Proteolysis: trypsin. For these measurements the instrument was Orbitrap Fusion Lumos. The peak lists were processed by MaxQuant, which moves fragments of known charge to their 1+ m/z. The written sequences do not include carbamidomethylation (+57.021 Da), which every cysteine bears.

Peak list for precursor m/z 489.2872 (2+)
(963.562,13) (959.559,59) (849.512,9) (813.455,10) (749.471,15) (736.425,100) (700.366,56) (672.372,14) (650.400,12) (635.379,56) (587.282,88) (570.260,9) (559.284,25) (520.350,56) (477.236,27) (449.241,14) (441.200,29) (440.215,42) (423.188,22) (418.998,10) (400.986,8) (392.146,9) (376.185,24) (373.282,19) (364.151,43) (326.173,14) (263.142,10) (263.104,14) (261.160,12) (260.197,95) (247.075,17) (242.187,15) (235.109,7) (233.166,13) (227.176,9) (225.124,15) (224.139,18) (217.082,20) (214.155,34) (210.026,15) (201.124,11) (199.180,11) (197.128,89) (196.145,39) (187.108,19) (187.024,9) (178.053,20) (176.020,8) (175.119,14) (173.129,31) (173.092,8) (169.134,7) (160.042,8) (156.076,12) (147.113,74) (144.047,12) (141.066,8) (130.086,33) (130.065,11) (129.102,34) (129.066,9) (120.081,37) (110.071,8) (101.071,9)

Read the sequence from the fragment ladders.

For precursor m/z 489.2872 and charge 2+: neutral mass 976.560 Da.

y ladder, starting at 19.018 for water plus a proton, read from the C-terminus:
y1 147.113: +128.095 = K
y2 260.197: +113.084 = L/I
y3 373.282: +113.085 = L/I
y4 520.350: +147.068 = F
y5 635.379: +115.029 = D
y6 736.425: +101.046 = T
y7 849.512: +113.087 = L/I
Gap from the last y ion to MH+: 128.06 = Q

The matching sequence is QLTDFILK, which has a calculated mass of 976.559 Da. Caveat: nothing in these steps tells L from I.

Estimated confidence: very high, 99%
Ion assignments: a1 101.071 | Imm-F 120.081 | y1-H2O 129.102 | y1-NH3 130.086 | y1 147.113 | IL-CO internal 199.180 | a2 214.155 | TD internal 217.082 | b2-H2O 224.139 | b2-NH3 225.124 | IL internal 227.176 | FI-CO internal 233.166 | DF-CO internal 235.109 | y2-H2O 242.187 | y2 260.197 | FI internal 261.160 | DF internal 263.104 | b3-NH3 326.173 | TDF internal 364.151 | y3 373.282 | DFI internal 376.185 | b4-H2O 440.215 | b4-NH3 441.200 | LTDF internal 477.236 | y4 520.350 | b5-H2O 587.282 | y5 635.379 | b6-H2O 700.366 | y6 736.425 | b7-H2O 813.455 | y7 849.512